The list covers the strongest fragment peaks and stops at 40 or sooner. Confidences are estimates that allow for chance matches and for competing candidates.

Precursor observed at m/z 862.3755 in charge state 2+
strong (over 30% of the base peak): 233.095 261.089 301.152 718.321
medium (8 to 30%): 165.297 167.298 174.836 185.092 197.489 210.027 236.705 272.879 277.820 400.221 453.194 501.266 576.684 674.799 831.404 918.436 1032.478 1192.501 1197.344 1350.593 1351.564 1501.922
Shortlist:
1. EMLGTC(+57.02)NSIGC(+57.02)TVD(-18.01)GK: 85%
Chemical formula: C68H114N20O26S3 | Share of listed intensity explained: 63% | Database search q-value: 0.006 | Measured neutral mass: 1722.736 Da
Annotation: y3 301.152 | y4 400.221 | y5 501.266 | y7 718.321 | y8 831.404 | y9 918.436 | y10 1032.478 | y11 1192.501 | y13 1350.593 | b2 261.089 | a2 233.095

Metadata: The sample: organism: Plasmodium falciparum. Protease for the digest: trypsin. Fragmentation by HCD.